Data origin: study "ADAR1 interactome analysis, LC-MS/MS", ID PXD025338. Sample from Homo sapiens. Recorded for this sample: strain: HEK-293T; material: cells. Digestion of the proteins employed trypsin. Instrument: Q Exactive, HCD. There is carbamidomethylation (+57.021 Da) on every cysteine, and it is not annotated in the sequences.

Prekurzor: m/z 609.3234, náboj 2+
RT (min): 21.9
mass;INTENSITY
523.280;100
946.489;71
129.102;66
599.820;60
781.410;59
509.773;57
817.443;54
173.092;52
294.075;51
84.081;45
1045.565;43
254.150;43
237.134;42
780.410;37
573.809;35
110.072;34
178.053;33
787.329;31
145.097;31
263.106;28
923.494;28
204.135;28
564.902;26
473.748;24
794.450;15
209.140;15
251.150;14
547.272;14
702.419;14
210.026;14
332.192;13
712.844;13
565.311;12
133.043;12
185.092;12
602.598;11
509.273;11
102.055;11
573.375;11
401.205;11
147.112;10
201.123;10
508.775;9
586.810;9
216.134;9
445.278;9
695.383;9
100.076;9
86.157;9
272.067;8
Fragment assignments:
ion	m/z
y1+ +K	147.112
y2+ +G	204.135
y3+ +Q	332.192
y4+ +L	445.278
y5+ +K	573.375
y6+ +E	702.419
y7+ +D	817.443
y8+ +E	946.489
y8++	473.748
y9+ +V	1045.565
y9++	523.280
y10++ +T	573.809
b2+ +AT	173.092
b4+ +VE	401.205
y1-H2O+	129.102
b3-H2O+	254.150
a2+	145.097
K-NH3 immonium	84.081
E immonium	102.055
ID: ATVEDEKLQGK, near certain
Calculated monoisotopic mass: 1216.6299 Da; Share of listed intensity explained: 49%; Cleavages seen: 10 of 10; Protein match: Heat shock cognate 71 kDa protein (HSPA8, P11142); Precursor neutral mass: 1216.632 Da